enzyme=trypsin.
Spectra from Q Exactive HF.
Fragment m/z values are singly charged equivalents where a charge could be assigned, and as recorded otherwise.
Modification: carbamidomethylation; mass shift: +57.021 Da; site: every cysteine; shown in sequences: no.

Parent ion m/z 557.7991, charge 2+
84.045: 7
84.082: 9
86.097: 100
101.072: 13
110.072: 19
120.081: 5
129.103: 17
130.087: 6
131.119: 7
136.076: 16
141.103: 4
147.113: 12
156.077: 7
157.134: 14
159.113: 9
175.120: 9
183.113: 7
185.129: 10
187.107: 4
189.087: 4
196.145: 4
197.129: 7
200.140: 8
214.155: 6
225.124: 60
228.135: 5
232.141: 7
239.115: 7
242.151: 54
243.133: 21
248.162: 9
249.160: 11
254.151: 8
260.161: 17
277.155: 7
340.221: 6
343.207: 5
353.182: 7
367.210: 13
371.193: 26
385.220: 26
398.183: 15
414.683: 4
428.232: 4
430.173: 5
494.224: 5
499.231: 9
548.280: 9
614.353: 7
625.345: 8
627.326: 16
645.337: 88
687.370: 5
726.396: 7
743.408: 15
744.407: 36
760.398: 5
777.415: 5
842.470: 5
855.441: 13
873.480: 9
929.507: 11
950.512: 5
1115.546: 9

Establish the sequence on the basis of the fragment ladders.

Neutral precursor mass: 1113.584 Da, from m/z 557.7991 at charge 2+.

We read the y series from the C-terminus, starting from water plus a proton (19.018):
y1 147.113: +128.095 = K
y2 248.162: +101.049 = T
y3 385.220: +137.058 = H
y4 548.280: +163.060 = Y
y5 645.337: +97.057 = P
y6 744.407: +99.070 = V
Remainder from the last y ion to MH+: 370.18 = a gap of unknown composition

Series: b; read from: N-terminus; start: a proton (1.007):
b2 243.133: +242.126 = a gap, perhaps E + L/I, or K + N
b3 371.193: +128.060 = Q

These singly charged ions give only part of the sequence: [242.126]QVPYHTK.

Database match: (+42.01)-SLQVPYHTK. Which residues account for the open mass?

242.126: (+42.01)-SL, 242.127 by calculation
The peptide's calculated mass is 1113.582 Da.

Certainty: 99%
Assignments:
86.097 Imm-L/I
645.337 y5
225.124 b2-H2O
242.151 internal LQ
744.407 y6
371.193 b3
385.220 y3
243.133 b2
110.072 Imm-H
129.103 y1-H2O
136.076 Imm-Y
627.326 y5-H2O
398.183 internal PYH
101.072 Imm-Q
855.441 y7-NH3
367.210 y3-H2O
147.113 y1
84.082 Imm-K-NH3
499.231 internal PYHT
548.280 y4
248.162 y2
200.140 internal QV-CO
197.129 internal VP
84.045 Imm-Q-NH3
239.115 internal HT
726.396 y6-H2O
353.182 b3-H2O
214.155 internal LQ-CO
130.087 y1-NH3
228.135 internal QV